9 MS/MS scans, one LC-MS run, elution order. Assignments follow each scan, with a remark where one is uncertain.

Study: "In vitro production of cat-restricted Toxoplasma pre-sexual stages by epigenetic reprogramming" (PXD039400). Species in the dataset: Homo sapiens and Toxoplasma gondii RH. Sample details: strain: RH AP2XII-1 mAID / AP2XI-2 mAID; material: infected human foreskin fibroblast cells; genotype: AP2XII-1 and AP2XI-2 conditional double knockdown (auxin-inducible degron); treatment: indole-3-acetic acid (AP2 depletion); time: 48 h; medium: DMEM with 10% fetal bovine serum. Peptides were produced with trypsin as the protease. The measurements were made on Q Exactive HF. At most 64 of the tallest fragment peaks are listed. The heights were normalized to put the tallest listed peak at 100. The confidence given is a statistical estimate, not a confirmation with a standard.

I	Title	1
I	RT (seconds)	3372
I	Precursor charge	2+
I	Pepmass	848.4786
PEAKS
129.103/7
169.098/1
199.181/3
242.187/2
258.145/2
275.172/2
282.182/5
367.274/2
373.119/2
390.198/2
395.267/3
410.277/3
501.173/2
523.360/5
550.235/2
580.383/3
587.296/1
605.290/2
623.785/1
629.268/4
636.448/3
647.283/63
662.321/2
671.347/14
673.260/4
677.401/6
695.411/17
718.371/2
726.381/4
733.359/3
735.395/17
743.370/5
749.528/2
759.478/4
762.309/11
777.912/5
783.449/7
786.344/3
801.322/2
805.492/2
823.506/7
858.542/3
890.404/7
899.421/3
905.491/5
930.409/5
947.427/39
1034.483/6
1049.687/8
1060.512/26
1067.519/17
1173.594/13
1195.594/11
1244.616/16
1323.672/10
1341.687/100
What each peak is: 275.172 -> y2, 390.198 -> y3, 550.235 -> y4, 647.283 -> y5, 762.309 -> y6, 890.404 -> y7, 947.427 -> y8, 1060.512 -> y9, 1173.594 -> y10, 587.296 -> y10++, 1341.687 -> y12, 671.347 -> y12++, 735.395 -> y13++, 523.360 -> b5, 636.448 -> b6, 749.528 -> b7, 129.103 -> y1-H2O, 258.145 -> y2-NH3, 629.268 -> y5-H2O, 930.409 -> y8-NH3, 1323.672 -> y12-H2O, 395.267 -> b8-NH3++, 199.181 -> a2, 169.098 -> PA internal, 242.187 -> IK internal, 282.182 -> PAL internal, 373.119 -> DPC[Carbamidomethyl] internal, 410.277 -> IKPA internal, 501.173 -> PC[Carbamidomethyl]DQ internal, 580.383 -> PALIGK internal
Best hit: IIKPALIGKDPC[Carbamidomethyl]DQK
P(correct): 99%

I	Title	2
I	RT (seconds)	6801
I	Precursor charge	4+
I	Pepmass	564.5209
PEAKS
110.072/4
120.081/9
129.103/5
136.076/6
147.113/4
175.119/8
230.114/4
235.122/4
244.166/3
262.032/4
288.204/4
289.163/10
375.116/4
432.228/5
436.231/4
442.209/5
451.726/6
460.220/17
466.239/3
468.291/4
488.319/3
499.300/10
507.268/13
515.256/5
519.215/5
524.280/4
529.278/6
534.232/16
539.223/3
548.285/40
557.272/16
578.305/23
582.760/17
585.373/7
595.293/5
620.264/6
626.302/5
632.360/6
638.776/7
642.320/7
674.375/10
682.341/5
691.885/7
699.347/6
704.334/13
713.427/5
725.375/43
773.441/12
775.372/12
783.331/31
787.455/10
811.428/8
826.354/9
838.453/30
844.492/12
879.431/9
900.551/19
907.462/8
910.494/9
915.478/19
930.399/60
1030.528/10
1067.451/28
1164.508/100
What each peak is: 175.119 -> y1, 289.163 -> y2, 519.215 -> y4, 620.264 -> y5, 783.331 -> y6, 930.399 -> y7, 1067.451 -> y8, 534.232 -> y8++, 1164.508 -> y9, 582.760 -> y9++, 460.220 -> b4-H2O, 557.272 -> b5-H2O, 704.334 -> b6-H2O, 775.372 -> b7-H2O, 110.072 -> Imm-H, 120.081 -> Imm-F, 136.076 -> Imm-Y
Best hit: EGKYPFAAVQPHFYTDDNR
P(correct): 90%

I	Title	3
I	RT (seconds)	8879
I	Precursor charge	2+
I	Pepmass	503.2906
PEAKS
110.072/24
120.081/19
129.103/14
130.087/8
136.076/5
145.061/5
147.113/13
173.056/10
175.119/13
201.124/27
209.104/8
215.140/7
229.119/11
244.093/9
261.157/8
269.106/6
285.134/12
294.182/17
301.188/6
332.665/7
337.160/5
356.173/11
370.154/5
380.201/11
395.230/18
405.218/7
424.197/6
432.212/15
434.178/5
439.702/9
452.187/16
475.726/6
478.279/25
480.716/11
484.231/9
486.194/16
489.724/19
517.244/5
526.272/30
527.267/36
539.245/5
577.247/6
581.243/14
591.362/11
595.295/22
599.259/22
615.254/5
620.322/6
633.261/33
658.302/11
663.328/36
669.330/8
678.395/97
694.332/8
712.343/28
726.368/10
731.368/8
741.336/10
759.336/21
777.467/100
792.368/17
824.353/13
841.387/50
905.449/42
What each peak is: 175.119 -> y1, 478.279 -> y4, 591.362 -> y5, 678.395 -> y6, 777.467 -> y7, 229.119 -> b2, 201.124 -> a2, 120.081 -> Imm-F
Best hit: DIVSLGFVR
P(correct): 99%

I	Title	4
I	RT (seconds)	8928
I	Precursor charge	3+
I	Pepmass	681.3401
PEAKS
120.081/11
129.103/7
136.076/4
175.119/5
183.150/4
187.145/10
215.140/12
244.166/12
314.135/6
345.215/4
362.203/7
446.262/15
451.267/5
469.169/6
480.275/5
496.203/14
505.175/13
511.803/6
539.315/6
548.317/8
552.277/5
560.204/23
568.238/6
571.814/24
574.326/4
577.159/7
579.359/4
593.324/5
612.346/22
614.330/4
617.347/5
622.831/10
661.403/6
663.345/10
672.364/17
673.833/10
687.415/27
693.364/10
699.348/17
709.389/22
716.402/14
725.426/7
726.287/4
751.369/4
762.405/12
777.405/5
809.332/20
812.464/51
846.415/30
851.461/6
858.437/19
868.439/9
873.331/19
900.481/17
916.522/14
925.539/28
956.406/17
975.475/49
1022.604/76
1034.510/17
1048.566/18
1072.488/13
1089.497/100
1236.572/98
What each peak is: 362.203 -> y3, 612.346 -> y5, 725.426 -> y6, 812.464 -> y7, 925.539 -> y8, 1022.604 -> y9, 511.803 -> y9++, 693.364 -> y12++, 777.405 -> y14++, 560.204 -> b5, 873.331 -> b8, 129.103 -> y1-H2O, 496.203 -> b5-CH4SO, 809.332 -> b8-CH4SO, 314.135 -> PTD internal, 451.267 -> LSIH internal, 548.317 -> PLSIH internal, 661.403 -> PLSIHI internal, 120.081 -> Imm-F
Best hit: M[Oxidation]PEDAPTDFPLSIHISQK
P(correct): 99%

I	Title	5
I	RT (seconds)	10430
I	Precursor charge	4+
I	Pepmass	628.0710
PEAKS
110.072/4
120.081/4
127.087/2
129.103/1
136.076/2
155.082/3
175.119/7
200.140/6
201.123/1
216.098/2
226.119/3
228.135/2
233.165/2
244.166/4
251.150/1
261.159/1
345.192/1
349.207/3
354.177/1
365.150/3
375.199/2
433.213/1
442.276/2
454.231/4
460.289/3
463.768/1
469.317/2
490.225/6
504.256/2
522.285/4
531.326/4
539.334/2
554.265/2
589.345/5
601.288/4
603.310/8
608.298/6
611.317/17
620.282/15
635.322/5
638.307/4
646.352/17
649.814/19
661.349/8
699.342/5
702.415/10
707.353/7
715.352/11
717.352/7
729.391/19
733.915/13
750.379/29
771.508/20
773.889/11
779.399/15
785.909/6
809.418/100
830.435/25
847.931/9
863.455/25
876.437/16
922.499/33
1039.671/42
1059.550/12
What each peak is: 175.119 -> y1, 460.289 -> y4, 646.352 -> y6, 809.418 -> y7, 922.499 -> y8, 1059.550 -> y9, 779.399 -> y14++, 847.931 -> y15++, 876.437 -> y16++, 155.082 -> b2, 226.119 -> b3, 442.276 -> y4-H2O, 717.352 -> b15-NH3++, 127.087 -> a2, 228.135 -> GLG internal, 110.072 -> Imm-H, 120.081 -> Imm-F, 136.076 -> Imm-Y
Best hit: GPAFTNGLGHGVDLNHIYGETLAR
P(correct): 90%

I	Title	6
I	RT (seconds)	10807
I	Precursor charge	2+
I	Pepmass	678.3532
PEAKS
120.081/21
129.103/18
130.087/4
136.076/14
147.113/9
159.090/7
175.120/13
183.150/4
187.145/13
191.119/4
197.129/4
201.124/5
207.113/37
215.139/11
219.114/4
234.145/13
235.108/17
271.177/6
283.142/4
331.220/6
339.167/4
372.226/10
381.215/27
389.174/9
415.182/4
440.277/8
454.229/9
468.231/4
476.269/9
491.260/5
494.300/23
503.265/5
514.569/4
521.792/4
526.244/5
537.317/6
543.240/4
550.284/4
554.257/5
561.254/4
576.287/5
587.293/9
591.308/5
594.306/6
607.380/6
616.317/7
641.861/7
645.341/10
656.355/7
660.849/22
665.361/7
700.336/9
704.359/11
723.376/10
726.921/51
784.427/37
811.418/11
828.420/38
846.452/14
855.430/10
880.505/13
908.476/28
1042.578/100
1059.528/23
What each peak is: 175.120 -> y1, 656.355 -> y6, 784.427 -> y7, 550.284 -> y9++, 700.336 -> b5, 159.090 -> Imm-W
Best hit: KQEWQNRGGPR
P(correct): 55%

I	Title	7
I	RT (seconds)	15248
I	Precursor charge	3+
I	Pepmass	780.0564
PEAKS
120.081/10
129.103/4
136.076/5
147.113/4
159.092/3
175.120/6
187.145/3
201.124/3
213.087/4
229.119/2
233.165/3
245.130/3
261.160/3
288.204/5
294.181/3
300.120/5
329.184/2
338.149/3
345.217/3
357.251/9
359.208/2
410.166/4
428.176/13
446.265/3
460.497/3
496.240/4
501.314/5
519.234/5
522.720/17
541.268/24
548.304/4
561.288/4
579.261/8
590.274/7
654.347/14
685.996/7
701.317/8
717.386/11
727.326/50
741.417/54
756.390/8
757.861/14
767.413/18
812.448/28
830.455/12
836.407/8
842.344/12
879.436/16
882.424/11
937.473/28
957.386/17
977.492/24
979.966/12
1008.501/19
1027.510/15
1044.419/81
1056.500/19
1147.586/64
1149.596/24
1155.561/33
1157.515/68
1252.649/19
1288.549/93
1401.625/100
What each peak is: 175.120 -> y1, 359.208 -> y3, 519.234 -> y4, 590.274 -> y5, 727.326 -> y6, 842.344 -> y7, 957.386 -> y8, 1044.419 -> y9, 522.720 -> y9++, 1157.515 -> y10, 579.261 -> y10++, 1288.549 -> y11, 1401.625 -> y12, 701.317 -> y12++, 757.861 -> y13++, 201.124 -> LS internal, 213.087 -> PD internal, 300.120 -> PDS internal, 329.184 -> SQI internal, 428.176 -> PDSQ internal, 541.268 -> PDSQI internal, 654.347 -> PDSQII internal
Best hit: LGIPDSQIILMLSDDHAC[Carbamidomethyl]SPR
P(correct): 98%

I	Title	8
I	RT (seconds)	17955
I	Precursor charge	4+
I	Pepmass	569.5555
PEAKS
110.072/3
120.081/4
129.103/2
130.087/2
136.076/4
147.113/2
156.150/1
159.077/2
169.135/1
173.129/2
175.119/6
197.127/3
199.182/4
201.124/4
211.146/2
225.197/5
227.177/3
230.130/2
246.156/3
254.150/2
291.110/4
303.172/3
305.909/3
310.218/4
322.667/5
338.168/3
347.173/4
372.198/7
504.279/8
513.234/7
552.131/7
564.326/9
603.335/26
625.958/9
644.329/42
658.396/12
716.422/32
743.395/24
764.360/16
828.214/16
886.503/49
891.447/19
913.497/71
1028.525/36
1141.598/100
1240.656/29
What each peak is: 175.119 -> y1, 303.172 -> y2, 644.329 -> y5, 322.667 -> y5++, 743.395 -> y6, 372.198 -> y6++, 913.497 -> y8, 1028.525 -> y9, 1141.598 -> y10, 1240.656 -> y11, 201.124 -> b2, 254.150 -> b3-H2O, 173.129 -> a2, 159.077 -> SA internal, 110.072 -> Imm-H, 120.081 -> Imm-F
Best hit: LSAAQQDALHVIDGLVGHFQR
P(correct): 90%

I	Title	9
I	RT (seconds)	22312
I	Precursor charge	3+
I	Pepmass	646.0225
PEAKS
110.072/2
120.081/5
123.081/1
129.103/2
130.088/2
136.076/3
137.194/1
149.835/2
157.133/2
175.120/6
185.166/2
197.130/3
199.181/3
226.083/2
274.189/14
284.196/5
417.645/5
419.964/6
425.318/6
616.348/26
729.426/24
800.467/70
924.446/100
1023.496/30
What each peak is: 175.120 -> y1, 274.189 -> y2, 616.348 -> y5, 729.426 -> y6, 800.467 -> y7, 924.446 -> b9, 284.196 -> AVL internal, 110.072 -> Imm-H
Best hit: GSTHAVLEEVIALLNDVR
P(correct): 90%